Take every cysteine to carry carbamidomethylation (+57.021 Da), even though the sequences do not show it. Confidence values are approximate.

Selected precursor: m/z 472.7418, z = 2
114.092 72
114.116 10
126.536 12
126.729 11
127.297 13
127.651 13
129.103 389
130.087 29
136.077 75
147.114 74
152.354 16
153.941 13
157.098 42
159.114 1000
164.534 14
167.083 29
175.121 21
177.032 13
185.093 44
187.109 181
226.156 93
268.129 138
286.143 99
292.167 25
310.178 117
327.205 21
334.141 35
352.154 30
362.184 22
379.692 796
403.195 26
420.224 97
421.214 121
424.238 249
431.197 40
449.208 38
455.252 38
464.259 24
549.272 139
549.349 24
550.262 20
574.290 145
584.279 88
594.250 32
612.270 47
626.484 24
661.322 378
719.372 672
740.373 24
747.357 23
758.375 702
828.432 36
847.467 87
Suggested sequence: SVPSTYYK, near certain
Modified residues: none
Theoretical neutral mass: 943.4651 Da
Precursor mass error: +4.2 ppm
Matched intensity: 70%
Backbone bonds with an ion: 5 of 7
Protein: 4-hydroxyphenylpyruvate dioxygenase (HPD, P32754)
Location: 290-297
Taxon: Homo sapiens
Measured neutral mass: 943.469 Da
Interpreted peaks: {"y1": 147.114, "y2": 310.178, "y4": 574.290, "y5": 661.322, "y6": 758.375, "y6²⁺": 379.692, "b2": 187.109, "y1-H2O": 129.103, "y1-NH3": 130.087, "y2-H2O": 292.167, "y6-H2O": 740.373, "y7-H2O²⁺": 420.224, "a2": 159.114, "int(PS-CO)": 157.098, "int(PS-H2O)": 167.083, "int(PS)": 185.093, "int(PST-H2O)": 268.129, "int(PST)": 286.143, "int(STY-H2O)": 334.141, "int(STY)": 352.154, "int(PSTY)": 449.208, "int(PSTYY)": 612.270, "Imm-Y": 136.077}

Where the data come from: Organism(s): Homo sapiens. Acquired with HCD fragmentation.